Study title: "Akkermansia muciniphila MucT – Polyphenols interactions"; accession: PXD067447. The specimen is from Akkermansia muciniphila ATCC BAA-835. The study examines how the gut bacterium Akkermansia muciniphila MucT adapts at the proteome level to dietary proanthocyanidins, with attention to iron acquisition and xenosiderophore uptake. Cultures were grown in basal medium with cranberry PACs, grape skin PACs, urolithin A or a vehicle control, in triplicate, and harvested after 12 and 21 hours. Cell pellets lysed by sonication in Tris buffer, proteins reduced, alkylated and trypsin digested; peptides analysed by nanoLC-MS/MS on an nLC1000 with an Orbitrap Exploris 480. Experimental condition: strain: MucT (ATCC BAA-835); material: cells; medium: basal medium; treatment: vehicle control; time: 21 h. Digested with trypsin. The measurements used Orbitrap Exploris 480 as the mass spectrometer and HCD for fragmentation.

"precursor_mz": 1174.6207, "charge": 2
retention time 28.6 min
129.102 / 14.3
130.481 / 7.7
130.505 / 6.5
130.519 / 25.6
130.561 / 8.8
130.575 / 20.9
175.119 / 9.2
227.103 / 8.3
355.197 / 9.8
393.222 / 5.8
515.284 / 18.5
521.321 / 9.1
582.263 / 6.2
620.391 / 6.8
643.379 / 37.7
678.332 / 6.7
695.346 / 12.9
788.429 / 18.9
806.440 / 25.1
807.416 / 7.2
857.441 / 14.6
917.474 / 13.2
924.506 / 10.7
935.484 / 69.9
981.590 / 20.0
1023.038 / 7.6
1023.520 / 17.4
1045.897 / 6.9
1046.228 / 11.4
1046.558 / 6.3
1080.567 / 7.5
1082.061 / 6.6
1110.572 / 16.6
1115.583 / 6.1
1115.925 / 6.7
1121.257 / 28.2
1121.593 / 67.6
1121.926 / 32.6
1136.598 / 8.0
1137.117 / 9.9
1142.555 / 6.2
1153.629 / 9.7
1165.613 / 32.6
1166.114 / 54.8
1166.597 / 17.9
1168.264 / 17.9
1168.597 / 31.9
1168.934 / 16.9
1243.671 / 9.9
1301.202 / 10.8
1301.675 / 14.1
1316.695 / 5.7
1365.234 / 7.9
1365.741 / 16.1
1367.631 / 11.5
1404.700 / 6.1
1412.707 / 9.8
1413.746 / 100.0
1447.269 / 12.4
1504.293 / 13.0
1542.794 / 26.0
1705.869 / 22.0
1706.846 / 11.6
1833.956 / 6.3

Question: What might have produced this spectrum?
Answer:
  KGSLEKYEPYGDYVVVKFAR [0.99]

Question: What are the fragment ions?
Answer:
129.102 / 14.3 n/a
130.481 / 7.7 n/a
130.505 / 6.5 n/a
130.519 / 25.6 n/a
130.561 / 8.8 n/a
130.575 / 20.9 n/a
175.119 / 9.2 y1
227.103 / 8.3 internal EP
355.197 / 9.8 n/a
393.222 / 5.8 y3
515.284 / 18.5 b5
521.321 / 9.1 y4
582.263 / 6.2 n/a
620.391 / 6.8 y5
643.379 / 37.7 b6
678.332 / 6.7 n/a
695.346 / 12.9 n/a
788.429 / 18.9 b7-H2O
806.440 / 25.1 b7
807.416 / 7.2 n/a
857.441 / 14.6 n/a
917.474 / 13.2 y15^2+
924.506 / 10.7 n/a
935.484 / 69.9 b8
981.590 / 20.0 y8
1023.038 / 7.6 n/a
1023.520 / 17.4 n/a
1045.897 / 6.9 n/a
1046.228 / 11.4 n/a
1046.558 / 6.3 n/a
1080.567 / 7.5 n/a
1082.061 / 6.6 y18^2+
1110.572 / 16.6 y19^2+
1115.583 / 6.1 n/a
1115.925 / 6.7 n/a
1121.257 / 28.2 n/a
1121.593 / 67.6 n/a
1121.926 / 32.6 n/a
1136.598 / 8.0 y10-NH3
1137.117 / 9.9 n/a
1142.555 / 6.2 n/a
1153.629 / 9.7 y10
1165.613 / 32.6 prec-H2O^2+
1166.114 / 54.8 prec-NH3^2+
1166.597 / 17.9 n/a
1168.264 / 17.9 n/a
1168.597 / 31.9 n/a
1168.934 / 16.9 n/a
1243.671 / 9.9 n/a
1301.202 / 10.8 n/a
1301.675 / 14.1 n/a
1316.695 / 5.7 y11
1365.234 / 7.9 n/a
1365.741 / 16.1 n/a
1367.631 / 11.5 b12
1404.700 / 6.1 n/a
1412.707 / 9.8 n/a
1413.746 / 100.0 y12
1447.269 / 12.4 n/a
1504.293 / 13.0 n/a
1542.794 / 26.0 y13
1705.869 / 22.0 y14
1706.846 / 11.6 n/a
1833.956 / 6.3 y15

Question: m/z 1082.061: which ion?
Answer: For m/z 1082.061, the assignment is y18^2+: the last 18 residues (SLEKYEPYGDYVVVKFAR), charge 2+.

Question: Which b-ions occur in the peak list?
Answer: b5, b6, b7, b8 and b12.

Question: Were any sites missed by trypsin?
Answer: Cleavage was missed after K1, K6 and K17, for a total of 3.